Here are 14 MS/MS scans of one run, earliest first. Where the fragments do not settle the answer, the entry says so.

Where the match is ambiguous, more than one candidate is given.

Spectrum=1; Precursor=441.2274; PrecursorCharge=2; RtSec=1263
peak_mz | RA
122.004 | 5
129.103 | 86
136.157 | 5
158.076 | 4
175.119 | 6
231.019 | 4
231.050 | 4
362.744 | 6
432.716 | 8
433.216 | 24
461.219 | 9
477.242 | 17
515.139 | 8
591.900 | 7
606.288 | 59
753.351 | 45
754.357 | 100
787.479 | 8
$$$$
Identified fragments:
| m/z | ion |
|---|---|
| 175.12 | y1 |
| 432.72 | parent-NH3++ |
| 477.24 | y4 |
| 606.29 | y5 |
| 753.35 | y6 |
Candidate: KFESQSR, probability 99%
Chemical formula: C37H60N12O13 | Protein match: AT22944p (tous, Q8IHA3)

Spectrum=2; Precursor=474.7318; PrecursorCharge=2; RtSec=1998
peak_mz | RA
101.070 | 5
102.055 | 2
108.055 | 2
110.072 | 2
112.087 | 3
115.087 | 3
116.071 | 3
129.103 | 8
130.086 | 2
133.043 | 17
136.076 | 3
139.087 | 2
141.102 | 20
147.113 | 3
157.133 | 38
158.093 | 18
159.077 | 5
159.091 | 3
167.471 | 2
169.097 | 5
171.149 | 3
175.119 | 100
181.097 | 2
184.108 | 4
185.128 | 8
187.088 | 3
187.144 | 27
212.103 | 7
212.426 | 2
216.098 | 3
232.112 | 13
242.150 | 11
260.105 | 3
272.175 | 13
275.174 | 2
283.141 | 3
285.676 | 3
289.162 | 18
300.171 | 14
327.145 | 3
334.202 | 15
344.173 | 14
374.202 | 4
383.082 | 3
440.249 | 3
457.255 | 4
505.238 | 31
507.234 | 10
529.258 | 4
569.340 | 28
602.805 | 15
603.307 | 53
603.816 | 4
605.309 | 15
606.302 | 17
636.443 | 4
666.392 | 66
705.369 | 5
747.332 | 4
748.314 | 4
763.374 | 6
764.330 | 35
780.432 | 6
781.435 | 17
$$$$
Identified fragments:
| m/z | ion |
|---|---|
| 112.09 | imm(R-NH3) |
| 133.04 | imm(C(cam)) |
| 157.13 | a2 |
| 158.09 | y1-NH3 |
| 175.12 | y1 |
| 185.13 | b2 |
| 289.16 | y3 |
| 327.15 | b3-H2O |
| 505.24 | y5 |
| 764.33 | y7 |
Candidate: AIC(cam)VTDGGR, probability 80% or anything else, probability 20%
Likely also present: APNPPTPVR/2 at m/z 474.77, with b2 169.10, b3 283.14, y5 569.34, y6 666.39, y7 780.43

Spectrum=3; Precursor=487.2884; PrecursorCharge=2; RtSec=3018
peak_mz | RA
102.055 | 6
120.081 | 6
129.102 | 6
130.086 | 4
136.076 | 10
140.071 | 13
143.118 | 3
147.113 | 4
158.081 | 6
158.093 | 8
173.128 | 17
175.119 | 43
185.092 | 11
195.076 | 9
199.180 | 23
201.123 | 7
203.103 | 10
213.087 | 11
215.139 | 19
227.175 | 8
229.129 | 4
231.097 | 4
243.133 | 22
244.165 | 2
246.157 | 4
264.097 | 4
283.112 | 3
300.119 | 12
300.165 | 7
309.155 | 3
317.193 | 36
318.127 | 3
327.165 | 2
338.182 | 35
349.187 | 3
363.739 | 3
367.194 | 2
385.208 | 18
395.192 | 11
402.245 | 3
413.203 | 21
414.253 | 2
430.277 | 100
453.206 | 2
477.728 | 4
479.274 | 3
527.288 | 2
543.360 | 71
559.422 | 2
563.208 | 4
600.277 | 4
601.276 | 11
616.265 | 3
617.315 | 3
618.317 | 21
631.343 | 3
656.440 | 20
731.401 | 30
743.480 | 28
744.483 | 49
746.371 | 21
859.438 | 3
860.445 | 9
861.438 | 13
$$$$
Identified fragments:
| m/z | ion |
|---|---|
| 102.06 | a1 |
| 158.09 | y1-NH3 |
| 173.13 | internal-SL-CO |
| 175.12 | y1 |
| 199.18 | internal-LI-CO |
| 201.12 | internal-SL |
| 203.10 | a2 |
| 213.09 | b2-H2O |
| 227.18 | internal-LI |
| 229.13 | y2-NH3 |
| 231.10 | b2 |
| 246.16 | y2 |
| 300.12 | b3-H2O |
| 300.17 | y3-NH3 |
| 317.19 | y3 |
| 318.13 | b3 |
| 413.20 | b4-H2O |
| 414.25 | y8-NH3++ |
| 430.28 | y4 |
| 543.36 | y5 |
| 656.44 | y6 |
| 743.48 | y7 |
Candidate: ETSLIIAAR, probability 99%
Chemical formula: C42H76N12O14 | Protein match: Dynein heavy chain at 16F (Dhc16F, Q9VWZ3)
Likely also present: IEISELNR/2 at m/z 487.27, with b2 243.13, y3 402.25, y5 618.32, y6 731.40, y7 860.45

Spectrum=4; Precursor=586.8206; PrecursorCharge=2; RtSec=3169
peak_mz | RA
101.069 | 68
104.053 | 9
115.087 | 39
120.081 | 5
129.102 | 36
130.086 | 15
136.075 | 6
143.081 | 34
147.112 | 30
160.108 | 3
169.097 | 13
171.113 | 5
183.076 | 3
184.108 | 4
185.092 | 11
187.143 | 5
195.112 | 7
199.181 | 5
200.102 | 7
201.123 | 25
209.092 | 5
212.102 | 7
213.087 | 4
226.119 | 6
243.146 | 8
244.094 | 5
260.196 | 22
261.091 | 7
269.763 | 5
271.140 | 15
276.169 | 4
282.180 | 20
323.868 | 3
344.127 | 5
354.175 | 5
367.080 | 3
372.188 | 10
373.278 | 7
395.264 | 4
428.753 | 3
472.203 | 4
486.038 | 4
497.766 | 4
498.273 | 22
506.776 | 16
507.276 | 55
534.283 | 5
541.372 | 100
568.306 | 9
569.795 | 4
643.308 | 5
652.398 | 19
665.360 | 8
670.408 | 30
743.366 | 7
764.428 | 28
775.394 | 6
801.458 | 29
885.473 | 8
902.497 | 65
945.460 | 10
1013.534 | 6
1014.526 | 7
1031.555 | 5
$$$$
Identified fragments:
| m/z | ion |
|---|---|
| 101.07 | imm(Q) |
| 104.05 | imm(M) |
| 115.09 | a2 |
| 129.10 | y1-H2O |
| 130.09 | y1-NH3 |
| 143.08 | b2 |
| 147.11 | y1 |
| 169.10 | internal-PA |
| 200.10 | internal-AQ |
| 243.15 | a3 |
| 260.20 | y2 |
| 261.09 | internal-ME |
| 271.14 | b3 |
| 282.18 | internal-PAL |
| 354.18 | b4-H2O |
| 372.19 | b4 |
| 373.28 | y3 |
| 395.26 | internal-PALL |
| 506.78 | y9-H2O++ |
| 507.28 | y9-NH3++ |
| 541.37 | y5 |
| 652.40 | y6-H2O |
| 670.41 | y6 |
| 801.46 | y7 |
| 885.47 | y8-NH3 |
| 902.50 | y8 |
| 1013.53 | y9-NH3 |
Candidate: AAQTMEPALLK, probability 99%
Chemical formula: C51H89N13O16S | Protein match: Glutamate dehydrogenase (bb8, Q9VCN3)

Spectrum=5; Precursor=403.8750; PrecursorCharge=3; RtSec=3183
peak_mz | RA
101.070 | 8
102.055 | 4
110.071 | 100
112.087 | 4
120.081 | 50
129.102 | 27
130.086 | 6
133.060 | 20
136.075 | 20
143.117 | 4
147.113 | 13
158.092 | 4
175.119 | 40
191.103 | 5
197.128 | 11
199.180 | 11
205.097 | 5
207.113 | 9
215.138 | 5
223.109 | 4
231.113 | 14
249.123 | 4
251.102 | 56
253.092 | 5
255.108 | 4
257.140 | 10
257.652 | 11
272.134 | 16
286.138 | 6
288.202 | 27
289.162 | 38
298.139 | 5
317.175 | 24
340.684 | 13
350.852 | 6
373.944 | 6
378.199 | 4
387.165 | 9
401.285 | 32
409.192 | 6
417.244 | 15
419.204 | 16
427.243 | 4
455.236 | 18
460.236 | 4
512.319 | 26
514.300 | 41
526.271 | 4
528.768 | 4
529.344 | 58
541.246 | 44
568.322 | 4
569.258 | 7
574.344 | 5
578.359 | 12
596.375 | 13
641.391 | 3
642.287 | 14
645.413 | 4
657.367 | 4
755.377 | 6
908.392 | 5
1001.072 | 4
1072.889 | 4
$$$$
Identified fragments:
| m/z | ion |
|---|---|
| 110.07 | imm(H) |
| 112.09 | imm(R-NH3) |
| 120.08 | imm(F) |
| 158.09 | y1-NH3 |
| 175.12 | y1 |
| 257.14 | a2 |
| 272.13 | y2-NH3 |
| 289.16 | y2 |
| 387.17 | y3-NH3 |
| 427.24 | a4 |
| 455.24 | b4 |
| 541.25 | y4 |
| 568.32 | b5 |
| 642.29 | y5 |
| 755.38 | y6 |
Candidate: HFGLLTHDNR, probability 99%
Chemical formula: C53H80N18O15

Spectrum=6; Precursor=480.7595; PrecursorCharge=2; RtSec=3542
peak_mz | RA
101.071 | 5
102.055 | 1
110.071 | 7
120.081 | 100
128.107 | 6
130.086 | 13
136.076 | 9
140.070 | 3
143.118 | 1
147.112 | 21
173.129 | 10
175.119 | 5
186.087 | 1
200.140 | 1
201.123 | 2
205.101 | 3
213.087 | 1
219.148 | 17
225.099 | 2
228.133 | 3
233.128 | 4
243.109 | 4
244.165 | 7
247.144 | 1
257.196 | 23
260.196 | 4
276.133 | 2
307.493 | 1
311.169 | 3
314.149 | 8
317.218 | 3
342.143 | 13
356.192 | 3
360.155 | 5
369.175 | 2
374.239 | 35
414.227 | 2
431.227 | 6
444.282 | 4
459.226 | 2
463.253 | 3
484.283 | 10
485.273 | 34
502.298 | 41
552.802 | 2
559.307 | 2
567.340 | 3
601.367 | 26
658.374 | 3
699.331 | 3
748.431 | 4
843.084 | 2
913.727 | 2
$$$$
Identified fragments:
| m/z | ion |
|---|---|
| 101.07 | imm(Q) |
| 120.08 | imm(F) |
| 130.09 | y1-NH3 |
| 147.11 | y1 |
| 186.09 | internal-QG |
| 200.14 | internal-VQ-CO |
| 213.09 | b2 |
| 219.15 | internal-FV-CO |
| 228.13 | internal-VQ |
| 243.11 | internal-QGG |
| 247.14 | internal-FV |
| 260.20 | y2 |
| 317.22 | y3 |
| 342.14 | b3-H2O |
| 356.19 | internal-QGGI |
| 360.16 | b3 |
| 374.24 | y4 |
| 431.23 | a4 |
| 459.23 | b4 |
| 485.27 | y5-NH3 |
| 502.30 | y5 |
| 601.37 | y6 |
| 748.43 | y7 |
Candidate: (pyro)-QTFVQGGIK, probability 99%
Chemical formula: C44H69N11O13 | Protein match: Dynein heavy chain at 62B (Dhc62B, Q7KVA7)

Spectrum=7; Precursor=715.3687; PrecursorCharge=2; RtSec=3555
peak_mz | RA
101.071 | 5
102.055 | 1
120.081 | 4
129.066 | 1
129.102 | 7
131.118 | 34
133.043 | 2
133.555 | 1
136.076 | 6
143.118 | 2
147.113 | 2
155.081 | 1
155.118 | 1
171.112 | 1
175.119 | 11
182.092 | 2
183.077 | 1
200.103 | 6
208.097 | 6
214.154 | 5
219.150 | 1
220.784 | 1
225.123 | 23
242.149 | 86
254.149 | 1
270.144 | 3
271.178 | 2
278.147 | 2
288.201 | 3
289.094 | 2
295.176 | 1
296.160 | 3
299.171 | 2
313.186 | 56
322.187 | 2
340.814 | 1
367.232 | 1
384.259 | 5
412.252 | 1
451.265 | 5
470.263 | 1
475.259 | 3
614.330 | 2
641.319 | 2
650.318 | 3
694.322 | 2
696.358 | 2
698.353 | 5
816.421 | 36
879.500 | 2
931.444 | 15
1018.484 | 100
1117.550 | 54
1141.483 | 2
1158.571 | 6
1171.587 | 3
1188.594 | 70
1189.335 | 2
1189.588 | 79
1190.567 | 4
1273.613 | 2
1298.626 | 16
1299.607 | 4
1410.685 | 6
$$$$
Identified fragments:
| m/z | ion |
|---|---|
| 101.07 | imm(Q) |
| 136.08 | imm(Y) |
| 143.12 | internal-AV-CO |
| 171.11 | internal-AV |
| 175.12 | y1 |
| 200.10 | internal-QA |
| 214.15 | a2 |
| 225.12 | b2-NH3 |
| 242.15 | b2 |
| 271.18 | y2-NH3 |
| 288.20 | y2 |
| 295.18 | b3-H2O |
| 296.16 | b3-NH3 |
| 299.17 | internal-QAV |
| 313.19 | b3 |
| 384.26 | a4 |
| 412.25 | b4 |
| 451.27 | y3 |
| 614.33 | y4 |
| 650.32 | y11-NH3++ |
| 698.35 | y5-NH3 |
| 816.42 | b8 |
| 931.44 | y7 |
| 1018.48 | y8 |
| 1117.55 | y9 |
| 1188.59 | y10 |
| 1189.59 | y10 13C |
| 1298.63 | y11-H2O |
| 1299.61 | y11-NH3 |
Candidate: LQAVSDTTYYLR, probability 99%
Chemical formula: C64H100N16O21 | Protein match: Dynein, axonemal, heavy chain 3, isoform D (Dnah3, Q9VZ77)

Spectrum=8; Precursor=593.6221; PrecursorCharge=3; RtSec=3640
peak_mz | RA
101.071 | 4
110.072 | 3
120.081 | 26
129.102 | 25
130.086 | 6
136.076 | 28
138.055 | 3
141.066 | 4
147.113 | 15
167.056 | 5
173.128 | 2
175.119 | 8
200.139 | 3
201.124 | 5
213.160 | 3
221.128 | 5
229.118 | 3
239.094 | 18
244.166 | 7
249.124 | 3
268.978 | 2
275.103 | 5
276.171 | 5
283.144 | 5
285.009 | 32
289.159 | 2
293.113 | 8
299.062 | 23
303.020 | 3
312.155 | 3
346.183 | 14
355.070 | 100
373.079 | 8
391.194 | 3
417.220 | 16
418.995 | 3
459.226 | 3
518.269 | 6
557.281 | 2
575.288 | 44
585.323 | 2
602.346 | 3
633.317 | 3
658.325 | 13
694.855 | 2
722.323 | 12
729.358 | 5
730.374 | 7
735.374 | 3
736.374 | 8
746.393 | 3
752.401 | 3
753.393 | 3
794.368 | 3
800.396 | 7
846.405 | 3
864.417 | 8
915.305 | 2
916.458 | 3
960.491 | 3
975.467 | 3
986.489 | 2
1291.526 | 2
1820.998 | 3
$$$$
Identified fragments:
| m/z | ion |
|---|---|
| 120.08 | imm(F) |
| 136.08 | imm(Y) |
| 175.12 | y1 |
| 276.17 | b2 |
| 289.16 | y3 |
| 346.18 | y4 |
| 391.19 | b3 |
| 417.22 | y5 |
| 518.27 | y6 |
| 557.28 | y7-H2O |
| 575.29 | y7 |
| 658.33 | y8-CH4SO |
| 722.32 | y8 |
| 729.36 | y9-CH4SO |
| 735.37 | b6-NH3 |
| 752.40 | b6 |
| 794.37 | b16-NH3++ |
| 800.40 | y10-CH4SO |
| 986.49 | b8 |
Candidate: FKDLTFYAAM(ox)GTAGGGR, probability 99%
Chemical formula: C79H119N21O24S | Protein match: Dynein-1, subspecies f (Dhc98D, Q9VAV5)

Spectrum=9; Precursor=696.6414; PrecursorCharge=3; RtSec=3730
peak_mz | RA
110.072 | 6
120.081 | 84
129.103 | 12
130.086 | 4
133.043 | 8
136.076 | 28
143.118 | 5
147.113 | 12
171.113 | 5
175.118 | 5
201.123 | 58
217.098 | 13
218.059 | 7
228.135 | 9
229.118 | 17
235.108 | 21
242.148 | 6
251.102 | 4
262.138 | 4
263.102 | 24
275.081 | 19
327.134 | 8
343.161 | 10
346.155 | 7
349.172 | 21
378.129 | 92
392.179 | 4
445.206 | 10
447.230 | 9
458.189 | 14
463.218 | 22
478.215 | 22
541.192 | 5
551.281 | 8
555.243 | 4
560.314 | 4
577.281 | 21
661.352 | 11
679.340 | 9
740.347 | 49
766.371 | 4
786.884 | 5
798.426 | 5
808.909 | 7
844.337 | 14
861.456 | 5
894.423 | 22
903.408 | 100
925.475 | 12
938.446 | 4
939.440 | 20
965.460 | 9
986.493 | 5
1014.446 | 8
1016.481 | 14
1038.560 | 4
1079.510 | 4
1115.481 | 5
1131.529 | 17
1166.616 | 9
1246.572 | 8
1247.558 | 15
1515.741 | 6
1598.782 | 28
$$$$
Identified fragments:
| m/z | ion |
|---|---|
| 120.08 | imm(F) |
| 129.10 | y1-H2O |
| 130.09 | y1-NH3 |
| 133.04 | imm(C(cam)) |
| 136.08 | imm(Y) |
| 147.11 | y1 |
| 201.12 | a2 |
| 229.12 | b2 |
| 343.16 | b3 |
| 458.19 | b4 |
| 551.28 | y4 |
| 679.34 | y5 |
| 894.42 | y7 |
| 965.46 | y8 |
| 1079.51 | y9 |
Candidate: DINDIC(cam)DYNASQQEQFK, probability 90%
Chemical formula: C87H130N24O34S | Protein match: Dynein heavy chain at 62B (Dhc62B, Q7KVA7)
Likely also present: FDDIYYVESDK/2 at m/z 697.31, with y2 262.14, b2 263.10, y3 349.17, b3 378.13, y4 478.22, y5 577.28, y6 740.35, y7 903.41

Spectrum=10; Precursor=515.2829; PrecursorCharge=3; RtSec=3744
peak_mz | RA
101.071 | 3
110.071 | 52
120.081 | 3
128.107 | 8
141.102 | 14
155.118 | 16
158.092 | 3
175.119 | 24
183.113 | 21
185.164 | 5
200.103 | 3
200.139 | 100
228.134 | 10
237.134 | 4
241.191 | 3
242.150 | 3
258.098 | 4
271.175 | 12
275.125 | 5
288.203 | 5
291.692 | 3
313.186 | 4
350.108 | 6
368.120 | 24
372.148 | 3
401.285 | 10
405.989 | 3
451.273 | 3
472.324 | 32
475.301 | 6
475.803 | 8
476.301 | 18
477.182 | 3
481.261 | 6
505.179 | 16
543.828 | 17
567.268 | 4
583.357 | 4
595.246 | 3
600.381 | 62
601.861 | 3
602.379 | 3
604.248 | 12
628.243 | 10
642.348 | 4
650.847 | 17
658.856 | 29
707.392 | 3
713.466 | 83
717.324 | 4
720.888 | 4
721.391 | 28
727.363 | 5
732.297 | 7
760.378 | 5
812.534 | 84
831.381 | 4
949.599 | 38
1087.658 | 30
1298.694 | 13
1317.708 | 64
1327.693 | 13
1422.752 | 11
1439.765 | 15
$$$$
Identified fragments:
| m/z | ion |
|---|---|
| 101.07 | imm(Q) |
| 110.07 | imm(H) |
| 158.09 | y1-NH3 |
| 175.12 | y1 |
| 200.10 | internal-QA |
| 200.14 | a2 |
| 228.13 | b2 |
| 237.13 | internal-HV |
| 242.15 | internal-IQ |
| 271.18 | y2-NH3 |
| 275.13 | internal-HH |
| 288.20 | y2 |
| 313.19 | internal-IQA |
| 368.12 | internal-DDH |
| 401.29 | y3 |
| 472.32 | y4 |
| 475.30 | y8++ |
| 505.18 | internal-DDHH |
| 543.83 | y9++ |
| 583.36 | y5-NH3 |
| 595.25 | b5 |
| 600.38 | y5 |
| 658.86 | y11++ |
| 713.47 | y6 |
| 812.53 | y7 |
| 831.38 | b7 |
| 949.60 | y8 |
| 1298.69 | y11-H2O |
Candidate: NIDDHHVIQAIIR, probability 99%
Chemical formula: C67H110N22O20 | Protein match: 2-oxoglutarate dehydrogenase, mitochondrial (Ogdh2, Q95T35)

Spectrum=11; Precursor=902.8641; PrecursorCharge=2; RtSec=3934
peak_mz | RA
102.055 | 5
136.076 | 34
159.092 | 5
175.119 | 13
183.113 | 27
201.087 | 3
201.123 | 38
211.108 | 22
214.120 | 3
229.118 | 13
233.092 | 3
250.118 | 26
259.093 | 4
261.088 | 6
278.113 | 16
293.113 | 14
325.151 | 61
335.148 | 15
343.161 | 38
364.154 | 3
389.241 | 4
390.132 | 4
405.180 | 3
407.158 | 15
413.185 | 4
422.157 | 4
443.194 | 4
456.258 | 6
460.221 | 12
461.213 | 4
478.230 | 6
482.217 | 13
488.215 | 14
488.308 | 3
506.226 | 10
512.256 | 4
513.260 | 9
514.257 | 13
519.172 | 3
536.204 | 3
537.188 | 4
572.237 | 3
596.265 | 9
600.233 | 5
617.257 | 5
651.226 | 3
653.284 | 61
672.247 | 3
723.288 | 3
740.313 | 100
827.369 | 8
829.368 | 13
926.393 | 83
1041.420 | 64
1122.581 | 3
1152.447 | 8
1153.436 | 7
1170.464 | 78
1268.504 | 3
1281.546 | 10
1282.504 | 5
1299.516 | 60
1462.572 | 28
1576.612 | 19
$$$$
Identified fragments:
| m/z | ion |
|---|---|
| 102.06 | a1 |
| 136.08 | imm(Y) |
| 159.09 | imm(W) |
| 175.12 | y1 |
| 201.12 | a2 |
| 211.11 | b2-H2O |
| 214.12 | internal-VN |
| 229.12 | b2 |
| 250.12 | internal-NY-CO |
| 259.09 | internal-EE |
| 278.11 | internal-NY |
| 293.11 | internal-YE |
| 325.15 | b3-H2O |
| 335.15 | y2 |
| 343.16 | b3 |
| 407.16 | internal-NYE |
| 422.16 | internal-YEE |
| 478.23 | a4 |
| 482.22 | y3 |
| 488.22 | b4-H2O |
| 506.23 | b4 |
| 596.27 | y4 |
| 617.26 | b5-H2O |
| 653.28 | y5 |
| 723.29 | y6-NH3 |
| 740.31 | y6 |
| 926.39 | y7 |
| 1041.42 | y8 |
| 1152.45 | b9 |
| 1153.44 | y9-NH3 |
| 1170.46 | y9 |
| 1299.52 | y10 |
| 1462.57 | y11 |
| 1576.61 | y12 |
Candidate: EVNYEEDWSGNFC(cam)R, probability 99%
Chemical formula: C77H105N21O28S | Protein match: Citrate synthase (Cs2, Q95TZ4)

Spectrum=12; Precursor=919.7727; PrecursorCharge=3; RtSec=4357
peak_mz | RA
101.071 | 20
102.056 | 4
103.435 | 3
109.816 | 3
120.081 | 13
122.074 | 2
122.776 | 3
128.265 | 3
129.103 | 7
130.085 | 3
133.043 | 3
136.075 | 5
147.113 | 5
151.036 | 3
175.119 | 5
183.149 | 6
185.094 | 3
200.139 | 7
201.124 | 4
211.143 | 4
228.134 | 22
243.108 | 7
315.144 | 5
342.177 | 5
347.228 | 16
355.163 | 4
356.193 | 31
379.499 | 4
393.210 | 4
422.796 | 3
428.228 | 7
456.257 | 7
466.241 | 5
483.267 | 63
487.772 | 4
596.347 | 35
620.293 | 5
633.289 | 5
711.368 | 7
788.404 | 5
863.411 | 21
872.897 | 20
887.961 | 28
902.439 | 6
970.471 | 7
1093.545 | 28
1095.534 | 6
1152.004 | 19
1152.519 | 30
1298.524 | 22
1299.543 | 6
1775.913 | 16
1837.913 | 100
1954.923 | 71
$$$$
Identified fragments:
| m/z | ion |
|---|---|
| 101.07 | imm(Q) |
| 120.08 | imm(F) |
| 133.04 | imm(C(cam)) |
| 175.12 | y1 |
| 183.15 | internal-PL-CO |
| 185.09 | y3-NH3++ |
| 200.14 | a2 |
| 211.14 | internal-PL |
| 228.13 | b2 |
| 243.11 | internal-NQ |
| 342.18 | internal-NQV |
| 356.19 | b3 |
| 466.24 | y4-NH3 |
| 483.27 | y4 |
| 596.35 | y5 |
| 711.37 | y6 |
| 872.90 | y15++ |
| 970.47 | y8 |
| 1152.00 | y20++ |
| 1954.92 | y17 |
Candidate: LNQVSTC(cam)PLGGFDNHFC(cam)VDIPPNR, probability 90%
Chemical formula: C119H181N35O37S2 | Protein match: Aldose 1-epimerase (Galml1, Q8MR63)

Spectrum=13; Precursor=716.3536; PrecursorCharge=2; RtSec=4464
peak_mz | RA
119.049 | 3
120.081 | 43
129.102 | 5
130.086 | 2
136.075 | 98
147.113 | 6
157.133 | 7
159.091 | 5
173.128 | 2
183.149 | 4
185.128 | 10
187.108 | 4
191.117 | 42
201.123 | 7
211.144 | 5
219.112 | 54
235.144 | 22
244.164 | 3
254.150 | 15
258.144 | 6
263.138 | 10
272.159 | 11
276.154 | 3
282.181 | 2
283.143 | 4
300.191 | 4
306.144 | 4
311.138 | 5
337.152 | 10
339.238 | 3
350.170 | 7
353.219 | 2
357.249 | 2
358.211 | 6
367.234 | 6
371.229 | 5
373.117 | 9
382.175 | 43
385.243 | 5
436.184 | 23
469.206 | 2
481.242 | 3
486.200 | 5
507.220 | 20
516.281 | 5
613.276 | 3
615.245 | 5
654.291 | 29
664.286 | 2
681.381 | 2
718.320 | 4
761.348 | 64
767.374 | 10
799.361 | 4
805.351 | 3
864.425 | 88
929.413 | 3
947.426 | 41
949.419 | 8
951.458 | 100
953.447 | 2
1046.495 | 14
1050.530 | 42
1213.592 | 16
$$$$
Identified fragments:
| m/z | ion |
|---|---|
| 120.08 | imm(F) |
| 129.10 | y1-H2O |
| 130.09 | y1-NH3 |
| 136.08 | imm(Y) |
| 147.11 | y1 |
| 183.15 | internal-PL-CO |
| 187.11 | internal-VS |
| 191.12 | a2 |
| 211.14 | internal-PL |
| 219.11 | b2 |
| 235.14 | internal-YV-CO |
| 258.14 | y2-H2O |
| 263.14 | internal-YV |
| 276.15 | y2 |
| 283.14 | internal-FY-CO |
| 311.14 | internal-FY |
| 350.17 | internal-YVS |
| 358.21 | internal-PLF |
| 382.18 | b3 |
| 436.18 | y3 |
| 481.24 | b4 |
| 507.22 | y4 |
| 654.29 | y5 |
| 718.32 | internal-PLFAC(cam)E |
| 767.37 | y6 |
| 864.43 | y7 |
| 951.46 | y8 |
| 1050.53 | y9 |
| 1213.59 | y10 |
Candidate: AFYVSPLFAC(cam)EK, probability 99%
Chemical formula: C68H98N14O18S | Protein match: AT14039p (Pykl4, Q9VVH0)
Likely also present: LASLVWPC(cam)DLEK/2 at m/z 715.87, with b2 185.13, b3 272.16, b4 385.24, y6 761.35, y7 947.43, y8 1046.50

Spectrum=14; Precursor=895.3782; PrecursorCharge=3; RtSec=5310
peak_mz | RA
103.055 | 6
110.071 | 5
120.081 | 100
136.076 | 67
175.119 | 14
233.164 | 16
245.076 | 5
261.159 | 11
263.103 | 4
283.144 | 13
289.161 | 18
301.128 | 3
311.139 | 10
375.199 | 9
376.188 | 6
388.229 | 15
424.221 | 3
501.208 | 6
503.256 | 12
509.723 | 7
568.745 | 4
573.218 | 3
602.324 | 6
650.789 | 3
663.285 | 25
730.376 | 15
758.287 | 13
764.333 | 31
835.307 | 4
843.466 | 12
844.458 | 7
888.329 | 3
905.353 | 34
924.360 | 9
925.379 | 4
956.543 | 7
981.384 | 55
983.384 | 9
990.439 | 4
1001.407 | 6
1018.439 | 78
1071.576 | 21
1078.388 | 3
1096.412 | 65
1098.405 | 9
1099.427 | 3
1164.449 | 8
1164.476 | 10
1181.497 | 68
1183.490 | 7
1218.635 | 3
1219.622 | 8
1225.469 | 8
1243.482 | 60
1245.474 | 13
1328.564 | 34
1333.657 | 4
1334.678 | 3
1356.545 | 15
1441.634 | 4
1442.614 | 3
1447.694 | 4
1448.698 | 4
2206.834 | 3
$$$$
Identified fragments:
| m/z | ion |
|---|---|
| 110.07 | imm(H) |
| 120.08 | imm(F) |
| 136.08 | imm(Y) |
| 175.12 | y1 |
| 233.16 | internal-FI-CO |
| 261.16 | internal-FI |
| 263.10 | internal-DF |
| 283.14 | internal-YF-CO |
| 289.16 | y2 |
| 301.13 | b2 |
| 311.14 | internal-YF |
| 376.19 | internal-DFI |
| 388.23 | y3 |
| 424.22 | internal-FIY |
| 501.21 | b8-NH3++ |
| 503.26 | y4 |
| 509.72 | b8++ |
| 663.29 | y5 |
| 758.29 | b6 |
| 764.33 | y6 |
| 888.33 | b7-NH3 |
| 905.35 | b7 |
| 924.36 | y7 |
| 981.38 | y8 |
| 990.44 | a8 |
| 1001.41 | b8-NH3 |
| 1018.44 | b8 |
| 1078.39 | y9-H2O |
| 1096.41 | y9 |
| 1164.48 | b9-NH3 |
| 1181.50 | b9 |
| 1183.49 | y19-H2O++ |
| 1225.47 | y10-H2O |
| 1243.48 | y10 |
| 1328.56 | b10 |
| 1441.63 | b11 |
Candidate: YHNNNDFIYFLFDGC(cam)TC(cam)DVNR, probability 99%
Chemical formula: C118H162N32O37S2 | Protein match: AT18705p (NEST:bs17h08, Q9V3G9)

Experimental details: The sample was taken from Drosophila melanogaster. Sample details: strain: w1118; material: sperm from seminal vesicles; time: 7 days old; medium: cornmeal medium. Digestion was done with trypsin. Run on Q Exactive.